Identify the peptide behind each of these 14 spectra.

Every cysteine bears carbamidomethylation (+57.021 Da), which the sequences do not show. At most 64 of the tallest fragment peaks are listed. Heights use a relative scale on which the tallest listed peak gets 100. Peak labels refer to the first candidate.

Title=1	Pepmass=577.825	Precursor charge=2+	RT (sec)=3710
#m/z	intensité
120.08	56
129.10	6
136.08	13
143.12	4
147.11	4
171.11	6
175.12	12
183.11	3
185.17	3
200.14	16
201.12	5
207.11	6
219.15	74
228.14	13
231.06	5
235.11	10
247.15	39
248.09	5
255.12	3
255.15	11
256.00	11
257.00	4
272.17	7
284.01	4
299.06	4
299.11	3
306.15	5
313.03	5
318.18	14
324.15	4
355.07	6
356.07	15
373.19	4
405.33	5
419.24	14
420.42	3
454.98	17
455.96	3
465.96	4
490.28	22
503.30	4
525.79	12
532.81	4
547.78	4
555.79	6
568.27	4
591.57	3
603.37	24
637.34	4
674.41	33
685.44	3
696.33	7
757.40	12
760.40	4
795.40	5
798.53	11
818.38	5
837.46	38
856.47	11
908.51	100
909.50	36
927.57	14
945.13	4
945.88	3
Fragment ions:
  120.08 Imm-F
  136.08 Imm-Y
  143.12 internal-VA-CO
  171.11 internal-VA
  175.12 y1
  207.11 internal-AY-CO
  219.15 a2
  235.11 internal-AY
  247.15 b2
  255.15 y2-NH3
  272.17 y2
  306.15 internal-AYA
  318.18 b3
  419.24 y3
  490.28 y4
  603.37 y5
  674.41 y6
  837.46 y7
  908.51 y8
Possible identities:
1. FVAYALAFPR	firm

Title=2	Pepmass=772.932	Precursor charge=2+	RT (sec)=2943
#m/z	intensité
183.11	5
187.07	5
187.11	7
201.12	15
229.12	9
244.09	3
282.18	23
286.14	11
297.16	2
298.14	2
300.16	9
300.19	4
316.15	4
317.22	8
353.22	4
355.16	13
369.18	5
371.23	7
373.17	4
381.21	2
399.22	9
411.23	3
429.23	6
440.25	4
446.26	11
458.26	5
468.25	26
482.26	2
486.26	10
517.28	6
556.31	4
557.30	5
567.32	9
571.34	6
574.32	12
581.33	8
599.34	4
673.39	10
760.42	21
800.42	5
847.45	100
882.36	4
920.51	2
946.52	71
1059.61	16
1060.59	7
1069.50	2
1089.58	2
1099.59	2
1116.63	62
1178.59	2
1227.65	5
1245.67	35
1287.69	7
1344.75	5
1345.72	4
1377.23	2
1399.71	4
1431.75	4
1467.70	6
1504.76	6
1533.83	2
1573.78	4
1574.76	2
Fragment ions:
  183.11 b2-H2O
  187.07 internal-EG
  187.11 internal-SV
  201.12 b2
  229.12 internal-VE
  282.18 b3-H2O
  286.14 internal-VEG
  298.14 internal-SVE-H2O
  300.16 internal-EGL
  300.19 b3
  316.15 internal-SVE
  317.22 y3
  373.17 internal-SVEG
  399.22 internal-VEGL
  411.23 b4-H2O
  429.23 b4
  446.26 y4
  458.26 a5
  468.25 b5-H2O
  486.26 b5
  556.31 y5-H2O
  557.30 y5-NH3
  571.34 a6
  574.32 y5
  581.33 b6-H2O
  599.34 b6
  673.39 y6
  760.42 y7
  847.45 y8
  946.52 y9
  1059.61 y10
  1099.59 b11
  1116.63 y11
  1227.65 y12-H2O
  1245.67 y12
  1344.75 y13
  1431.75 y14
Possible identities:
1. LSVEGLVSSVQEGIK	firm

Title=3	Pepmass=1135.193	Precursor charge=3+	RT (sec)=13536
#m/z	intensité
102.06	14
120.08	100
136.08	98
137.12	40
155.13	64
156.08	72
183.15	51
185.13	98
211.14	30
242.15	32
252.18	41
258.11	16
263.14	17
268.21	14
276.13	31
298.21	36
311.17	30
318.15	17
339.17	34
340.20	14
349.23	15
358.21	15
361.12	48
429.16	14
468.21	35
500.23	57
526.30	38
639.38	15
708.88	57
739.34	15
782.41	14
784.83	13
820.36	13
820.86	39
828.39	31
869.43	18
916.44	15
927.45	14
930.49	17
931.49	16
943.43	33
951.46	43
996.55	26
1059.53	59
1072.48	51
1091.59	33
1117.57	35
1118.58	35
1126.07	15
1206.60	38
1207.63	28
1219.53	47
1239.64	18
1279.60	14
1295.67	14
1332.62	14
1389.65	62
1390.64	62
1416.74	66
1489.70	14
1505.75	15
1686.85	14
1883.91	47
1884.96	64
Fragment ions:
  102.06 Imm-E
  120.08 Imm-F
  136.08 Imm-Y
  156.08 y1
  276.13 b2
  318.15 internal-AVM(ox)
  340.20 y3
  361.12 internal-EAC
  500.23 y4
  820.36 b8-H2O
  828.39 y7
  943.43 y8
  951.46 b9
  1072.48 y9
  1219.53 y10
  1279.60 b12
  1332.62 y11
  1389.65 y12
Possible identities:
1. FQSSAVM(ox)ALQEACEAYLVGLFEDTNLCAIH	good

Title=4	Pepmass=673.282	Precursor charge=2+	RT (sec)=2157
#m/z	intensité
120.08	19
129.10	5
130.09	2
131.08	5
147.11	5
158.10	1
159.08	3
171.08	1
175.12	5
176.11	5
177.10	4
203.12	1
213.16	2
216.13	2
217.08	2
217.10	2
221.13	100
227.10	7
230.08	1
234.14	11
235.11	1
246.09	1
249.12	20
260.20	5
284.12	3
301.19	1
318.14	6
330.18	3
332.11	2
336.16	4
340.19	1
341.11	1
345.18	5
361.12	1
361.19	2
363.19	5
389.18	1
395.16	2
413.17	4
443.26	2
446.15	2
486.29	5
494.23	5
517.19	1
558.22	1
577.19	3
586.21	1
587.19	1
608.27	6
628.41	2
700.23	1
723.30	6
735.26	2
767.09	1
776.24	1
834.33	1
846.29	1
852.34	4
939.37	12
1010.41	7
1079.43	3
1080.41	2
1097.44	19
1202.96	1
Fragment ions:
  120.08 Imm-F
  129.10 y1-H2O
  130.09 y1-NH3
  131.08 internal-SA-CO
  147.11 y1
  159.08 internal-SA
  216.13 y2-H2O
  217.08 internal-SE
  217.10 internal-FS-H2O
  221.13 a2
  230.08 internal-DN
  234.14 y2
  235.11 internal-FS
  246.09 internal-NM
  249.12 b2
  318.14 b3-H2O
  332.11 internal-SED
  336.16 b3
  345.18 y3-H2O
  361.12 internal-DNM
  363.19 y3
  389.18 b4-H2O
  446.15 internal-SEDN
  494.23 b5
  608.27 y5
  723.30 y6
  834.33 b8-H2O
  852.34 b8
  939.37 y8
  1010.41 y9
  1079.43 y10-H2O
  1080.41 y10-NH3
  1097.44 y10
Possible identities:
1. TFSASEDNMESK	firm

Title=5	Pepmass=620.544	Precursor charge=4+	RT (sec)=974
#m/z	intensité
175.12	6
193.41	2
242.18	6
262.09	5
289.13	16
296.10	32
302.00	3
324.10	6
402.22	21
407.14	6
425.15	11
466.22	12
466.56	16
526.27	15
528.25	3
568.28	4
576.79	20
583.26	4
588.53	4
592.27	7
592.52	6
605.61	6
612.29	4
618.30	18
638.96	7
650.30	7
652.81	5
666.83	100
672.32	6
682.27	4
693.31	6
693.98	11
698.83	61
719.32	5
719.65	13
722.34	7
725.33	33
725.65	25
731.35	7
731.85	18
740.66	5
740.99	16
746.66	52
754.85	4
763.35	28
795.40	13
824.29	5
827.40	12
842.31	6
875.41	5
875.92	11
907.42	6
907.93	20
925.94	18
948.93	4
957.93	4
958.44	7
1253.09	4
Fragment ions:
  175.12 y1
  242.18 b2
  402.22 b3
  407.14 internal-CYT-H2O
  425.15 internal-CYT
  466.22 y12+++
  466.56 y12+++ iso1
  526.27 y9++
  568.28 y10-NH3++
  576.79 y10++
  592.27 y19++++
  592.52 y19++++ iso1
  638.96 y16+++
  650.30 y11++
  666.83 y12-CH4SO++
  693.31 y17+++
  698.83 y12++
  746.66 y18+++
  754.85 y13-NH3++
  763.35 y13++
  795.40 y14-CH4SO++
  827.40 y14++
  875.41 y15-CH4SO++
  875.92 y15-CH4SO++ iso1
  907.42 y15++
  925.94 y16-CH4SO++
  948.93 y16-H2O++
  957.93 y16++
  958.44 y16++ iso1
Possible identities:
1. LKCYTCKEPM(ox)TSASCRTITR	firm

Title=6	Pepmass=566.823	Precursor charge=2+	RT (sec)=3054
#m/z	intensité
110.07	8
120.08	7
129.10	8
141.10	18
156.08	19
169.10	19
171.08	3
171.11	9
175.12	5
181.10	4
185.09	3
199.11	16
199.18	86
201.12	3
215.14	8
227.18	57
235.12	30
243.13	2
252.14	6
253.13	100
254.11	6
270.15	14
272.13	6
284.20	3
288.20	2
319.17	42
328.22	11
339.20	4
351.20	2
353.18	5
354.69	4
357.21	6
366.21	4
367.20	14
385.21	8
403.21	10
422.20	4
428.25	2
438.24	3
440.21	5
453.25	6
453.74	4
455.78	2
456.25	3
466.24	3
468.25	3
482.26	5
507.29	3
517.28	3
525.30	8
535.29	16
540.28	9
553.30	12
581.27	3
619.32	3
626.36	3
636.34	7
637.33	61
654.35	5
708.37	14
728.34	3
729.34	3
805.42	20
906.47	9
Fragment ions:
  110.07 Imm-H
  141.10 internal-PA-CO
  156.08 y1
  169.10 internal-PA
  171.11 internal-TP-CO
  181.10 internal-TP-H2O
  185.09 internal-PS
  199.11 internal-TP
  199.18 a2
  201.12 internal-SL
  215.14 internal-IT
  227.18 b2
  235.12 y2-H2O
  252.14 internal-TPA-H2O
  253.13 y2
  254.11 internal-PSS-H2O
  270.15 internal-TPA
  272.13 internal-PSS
  319.17 y6++
  328.22 b3
  353.18 internal-PAPS
  354.69 y7++
  366.21 y3
  367.20 internal-TPAP
  385.21 internal-PSSL
  403.21 y8++
  440.21 internal-PAPSS
  453.25 y4
  453.74 y9++
  482.26 internal-PSSLP
  540.28 y5
  553.30 internal-PAPSSL
  619.32 y6-H2O
  637.33 y6
  708.37 y7
  805.42 y8
  906.47 y9
Possible identities:
1. LITPAPSSLPH	firm

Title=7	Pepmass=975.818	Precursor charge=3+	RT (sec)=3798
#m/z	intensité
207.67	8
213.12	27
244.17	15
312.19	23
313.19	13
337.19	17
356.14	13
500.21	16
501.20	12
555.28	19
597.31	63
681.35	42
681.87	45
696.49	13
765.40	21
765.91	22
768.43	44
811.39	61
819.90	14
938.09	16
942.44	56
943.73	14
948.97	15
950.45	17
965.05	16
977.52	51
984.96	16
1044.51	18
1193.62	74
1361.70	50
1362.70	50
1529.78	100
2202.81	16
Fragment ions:
  213.12 b2
  244.17 y2
  312.19 b3
  313.19 internal-VVN
  337.19 internal-PAPA
  500.21 internal-NEQQ
  555.28 b5
  597.31 y11++
  681.35 y13++
  765.40 y15++
  765.91 y15++ iso1
  768.43 y7
  811.39 b7
  942.44 b8
  1193.62 y11
  1361.70 y13
  1362.70 y13 iso1
Possible identities:
1. (ac)-AVVNEQQMPEEVPAPAPAQEPVQEAPK	good

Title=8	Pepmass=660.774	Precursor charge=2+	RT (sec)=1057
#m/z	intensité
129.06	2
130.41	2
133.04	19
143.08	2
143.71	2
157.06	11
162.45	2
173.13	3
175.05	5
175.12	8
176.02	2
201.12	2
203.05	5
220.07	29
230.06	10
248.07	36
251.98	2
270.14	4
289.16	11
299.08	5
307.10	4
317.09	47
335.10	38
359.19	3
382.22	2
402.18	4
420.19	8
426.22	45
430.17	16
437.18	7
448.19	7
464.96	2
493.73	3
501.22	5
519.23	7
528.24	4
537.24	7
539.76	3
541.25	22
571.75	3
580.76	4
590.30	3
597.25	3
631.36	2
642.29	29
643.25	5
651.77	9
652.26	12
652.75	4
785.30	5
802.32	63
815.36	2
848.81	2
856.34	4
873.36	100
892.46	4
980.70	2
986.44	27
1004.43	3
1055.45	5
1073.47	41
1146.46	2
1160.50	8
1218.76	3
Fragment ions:
  133.04 a1
  173.13 internal-SL-CO
  175.12 y1
  201.12 internal-SL
  220.07 a2
  230.06 b2-H2O
  248.07 b2
  289.16 y2
  317.09 b3-H2O
  335.10 b3
  359.19 internal-SSLA
  420.19 a4
  426.22 y3
  430.17 b4-H2O
  437.18 y7++
  448.19 b4
  493.73 y8++
  501.22 b5-H2O
  519.23 b5
  528.24 y9-H2O++
  537.24 y9++
  541.25 y4
  571.75 y10-H2O++
  580.76 y10++
  642.29 y5
  651.77 precursor-H2O++
  652.26 precursor-NH3++
  785.30 y6-NH3
  802.32 y6
  856.34 y7-NH3
  873.36 y7
  986.44 y8
  1073.47 y9
  1160.50 y10
Possible identities:
1. CSSLACTN(deam)HNR	firm

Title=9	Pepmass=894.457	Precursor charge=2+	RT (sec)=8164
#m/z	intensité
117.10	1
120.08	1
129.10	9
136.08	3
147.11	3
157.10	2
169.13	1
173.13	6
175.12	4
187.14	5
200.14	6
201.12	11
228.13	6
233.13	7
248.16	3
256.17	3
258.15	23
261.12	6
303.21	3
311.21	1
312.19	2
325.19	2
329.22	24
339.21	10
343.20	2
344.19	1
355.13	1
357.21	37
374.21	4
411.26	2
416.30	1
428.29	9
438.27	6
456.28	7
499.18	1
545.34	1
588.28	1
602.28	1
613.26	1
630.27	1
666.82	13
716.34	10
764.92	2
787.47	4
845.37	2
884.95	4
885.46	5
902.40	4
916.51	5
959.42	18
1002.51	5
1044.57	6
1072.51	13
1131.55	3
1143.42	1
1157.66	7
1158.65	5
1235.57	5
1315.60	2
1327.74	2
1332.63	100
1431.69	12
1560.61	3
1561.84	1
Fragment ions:
  129.10 internal-GV-CO
  136.08 Imm-Y
  157.10 internal-GV
  173.13 a2
  175.12 y1
  201.12 b2
  228.13 internal-LGG
  233.13 internal-PY-CO
  256.17 internal-GVV
  258.15 b3
  261.12 internal-PY
  329.22 a4
  339.21 b4-H2O
  357.21 b4
  374.21 internal-PYL
  428.29 a5
  438.27 b5-H2O
  456.28 b5
  588.28 y4
  666.82 y11++
  716.34 y5
  902.40 y7
  959.42 y8
  1072.51 y9
  1235.57 y10
  1315.60 y11-NH3
  1332.63 y11
  1431.69 y12
Possible identities:
1. SLGVVPYLGGEQSYYR	firm

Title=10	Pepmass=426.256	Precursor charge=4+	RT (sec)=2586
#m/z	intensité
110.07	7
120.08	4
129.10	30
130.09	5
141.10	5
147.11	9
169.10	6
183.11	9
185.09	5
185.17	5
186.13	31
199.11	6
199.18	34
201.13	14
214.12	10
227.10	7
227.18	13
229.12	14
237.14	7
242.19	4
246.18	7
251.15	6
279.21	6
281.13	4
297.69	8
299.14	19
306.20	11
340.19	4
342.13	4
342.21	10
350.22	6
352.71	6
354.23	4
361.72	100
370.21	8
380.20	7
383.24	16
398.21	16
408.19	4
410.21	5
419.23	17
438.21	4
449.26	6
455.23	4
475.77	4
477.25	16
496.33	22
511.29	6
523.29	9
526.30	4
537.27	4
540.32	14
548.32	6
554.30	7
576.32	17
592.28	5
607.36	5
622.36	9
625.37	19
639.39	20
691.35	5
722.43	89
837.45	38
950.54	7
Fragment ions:
  110.07 Imm-H
  129.10 y1-H2O
  130.09 y1-NH3
  147.11 y1
  185.09 internal-PS
  186.13 internal-NV-CO
  199.11 internal-PE-CO
  199.18 internal-LL-CO
  201.13 internal-LD-CO
  214.12 internal-NV
  227.10 internal-PE
  227.18 internal-LL
  229.12 internal-LD
  237.14 internal-HV
  242.19 b2
  246.18 y2
  251.15 internal-LH
  281.13 internal-PSN-H2O
  299.14 internal-PSN
  340.19 internal-PEL
  342.13 internal-DPE
  342.21 internal-LLD
  350.22 internal-LHV
  352.71 y6-H2O++
  361.72 y6++
  380.20 internal-ELH
  383.24 y3
  398.21 internal-PSNV
  419.23 y7++
  475.77 y8++
  477.25 internal-PELH
  496.33 y4
  511.29 internal-PSNVL
  523.29 b5-NH3
  540.32 b5
  576.32 internal-PELHV
  607.36 y5-H2O
  622.36 b6-NH3
  625.37 y5
  639.39 b6
  722.43 y6
  837.45 y7
  950.54 y8
Possible identities:
1. LKPSNVLLDPELHVK	firm

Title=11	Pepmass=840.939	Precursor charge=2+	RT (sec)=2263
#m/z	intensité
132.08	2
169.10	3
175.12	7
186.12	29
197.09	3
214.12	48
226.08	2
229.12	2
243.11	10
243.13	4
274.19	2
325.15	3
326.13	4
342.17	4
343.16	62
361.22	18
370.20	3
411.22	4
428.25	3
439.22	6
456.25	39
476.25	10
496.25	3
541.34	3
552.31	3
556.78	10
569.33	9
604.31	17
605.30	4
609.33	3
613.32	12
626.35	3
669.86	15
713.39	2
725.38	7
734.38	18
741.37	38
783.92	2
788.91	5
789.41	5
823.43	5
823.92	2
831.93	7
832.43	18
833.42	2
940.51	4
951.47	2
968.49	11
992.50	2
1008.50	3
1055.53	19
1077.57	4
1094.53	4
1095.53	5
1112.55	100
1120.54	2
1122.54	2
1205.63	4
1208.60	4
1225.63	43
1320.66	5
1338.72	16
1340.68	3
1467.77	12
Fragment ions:
  175.12 y1
  186.12 a2
  197.09 b2-NH3
  214.12 b2
  229.12 internal-VE
  243.13 internal-EL
  274.19 y2
  325.15 b3-H2O
  326.13 b3-NH3
  343.16 b3
  361.22 y3
  428.25 a4
  439.22 b4-NH3
  456.25 b4
  476.25 y4
  541.34 a5
  552.31 b5-NH3
  556.78 y10++
  569.33 b5
  604.31 y5
  609.33 b6-NH3
  613.32 y11++
  626.35 b6
  669.86 y12++
  713.39 b7
  725.38 y13-H2O++
  734.38 y13++
  741.37 y6
  783.92 y14++
  823.43 b8-H2O
  831.93 precursor-H2O++
  832.43 precursor-NH3++
  940.51 b9
  951.47 y8-NH3
  968.49 y8
  1055.53 y9
  1077.57 b10
  1094.53 y10-H2O
  1095.53 y10-NH3
  1112.55 y10
  1205.63 b11
  1208.60 y11-NH3
  1225.63 y11
  1320.66 b12
  1338.72 y12
  1467.77 y13
Possible identities:
1. NVELLGSQVHQDSVR	firm

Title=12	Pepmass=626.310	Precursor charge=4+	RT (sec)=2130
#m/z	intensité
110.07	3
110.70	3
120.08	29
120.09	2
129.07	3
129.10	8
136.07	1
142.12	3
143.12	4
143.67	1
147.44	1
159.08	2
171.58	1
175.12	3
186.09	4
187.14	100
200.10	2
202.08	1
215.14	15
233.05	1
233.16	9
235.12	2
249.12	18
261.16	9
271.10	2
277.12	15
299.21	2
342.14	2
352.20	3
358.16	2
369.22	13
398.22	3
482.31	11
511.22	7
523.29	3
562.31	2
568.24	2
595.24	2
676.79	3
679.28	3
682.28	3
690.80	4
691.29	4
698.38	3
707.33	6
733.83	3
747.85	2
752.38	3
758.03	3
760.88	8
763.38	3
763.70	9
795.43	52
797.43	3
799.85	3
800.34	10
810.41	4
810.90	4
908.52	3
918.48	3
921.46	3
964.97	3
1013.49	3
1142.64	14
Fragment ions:
  110.07 Imm-H
  159.08 internal-GT
  175.12 y1
  187.14 a2
  202.08 internal-NS
  215.14 b2
  235.12 internal-PH
  352.20 y3-NH3
  369.22 y3
  398.22 y7++
  482.31 y4
  523.29 y9++
  698.38 y6
  763.38 y22+++
  795.43 y7
  908.52 y8
  921.46 y17++
  964.97 y18++
  1013.49 y19-NH3++
  1142.64 y10
Possible identities:
1. TISGTNSSSEASHTPHLPSELPPR	good

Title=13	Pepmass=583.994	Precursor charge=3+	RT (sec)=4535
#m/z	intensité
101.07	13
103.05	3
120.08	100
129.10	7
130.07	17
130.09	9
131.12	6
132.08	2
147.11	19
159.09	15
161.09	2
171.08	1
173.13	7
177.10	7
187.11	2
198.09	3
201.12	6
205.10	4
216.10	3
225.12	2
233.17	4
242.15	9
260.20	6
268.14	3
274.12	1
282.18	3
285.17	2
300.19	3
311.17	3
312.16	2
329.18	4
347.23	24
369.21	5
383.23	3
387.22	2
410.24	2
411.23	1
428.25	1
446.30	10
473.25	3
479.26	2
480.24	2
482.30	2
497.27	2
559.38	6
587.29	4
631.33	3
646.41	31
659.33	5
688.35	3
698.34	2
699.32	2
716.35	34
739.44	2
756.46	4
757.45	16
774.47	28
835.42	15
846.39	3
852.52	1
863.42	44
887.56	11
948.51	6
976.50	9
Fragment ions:
  101.07 a1
  120.08 Imm-F
  129.10 y1-H2O
  130.09 y1-NH3
  147.11 y1
  159.09 Imm-W
  173.13 internal-SL-CO
  177.10 internal-GF-CO
  187.11 internal-VS
  198.09 internal-QS-H2O
  201.12 internal-SL
  205.10 internal-GF
  216.10 internal-QS
  242.15 internal-LQ
  260.20 y2
  268.14 b2-NH3
  274.12 internal-SW
  282.18 internal-SLV-H2O
  285.17 b2
  300.19 internal-SLV
  311.17 internal-LQS-H2O
  329.18 internal-LQS
  347.23 y3
  387.22 internal-SLVS
  428.25 internal-QSLV
  446.30 y4
  473.25 b4
  480.24 b8-NH3++
  559.38 y5
  587.29 b10-H2O++
  631.33 a5
  646.41 y6
  659.33 b5
  688.35 a6
  698.34 b6-H2O
  699.32 b6-NH3
  716.35 b6
  756.46 y7-H2O
  757.45 y7-NH3
  774.47 y7
  835.42 a7
  846.39 b7-NH3
  863.42 b7
  887.56 y8
  948.51 a8
  976.50 b8
Possible identities:
1. QRTSWGFLQSLVSIK	firm

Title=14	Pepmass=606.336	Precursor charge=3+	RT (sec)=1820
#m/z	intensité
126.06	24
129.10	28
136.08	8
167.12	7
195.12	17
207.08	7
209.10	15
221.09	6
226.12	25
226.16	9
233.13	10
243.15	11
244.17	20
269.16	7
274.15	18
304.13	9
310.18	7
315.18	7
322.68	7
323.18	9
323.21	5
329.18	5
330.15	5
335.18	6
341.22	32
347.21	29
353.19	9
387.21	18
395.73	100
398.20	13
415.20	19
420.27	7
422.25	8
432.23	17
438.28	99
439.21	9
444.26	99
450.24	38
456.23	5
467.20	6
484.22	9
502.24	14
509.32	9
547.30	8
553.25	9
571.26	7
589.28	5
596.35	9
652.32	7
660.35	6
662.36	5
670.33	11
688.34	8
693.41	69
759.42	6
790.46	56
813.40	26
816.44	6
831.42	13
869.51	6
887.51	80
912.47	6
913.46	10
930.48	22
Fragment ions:
  129.10 y1-H2O
  226.16 y2-H2O
  244.17 y2
  323.21 y3-H2O
  341.22 y3
  347.21 y7++
  353.19 internal-PASP
  395.73 y8++
  438.28 y4
  450.24 internal-PASPP
  456.23 b9-NH3++
  547.30 internal-PASPPP
  693.41 y7
  790.46 y8
Possible identities:
1. (ac)-ETTGAGQKIVPASPPPPK	good

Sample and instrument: Source organism: Homo sapiens. Fragmentation technique: HCD.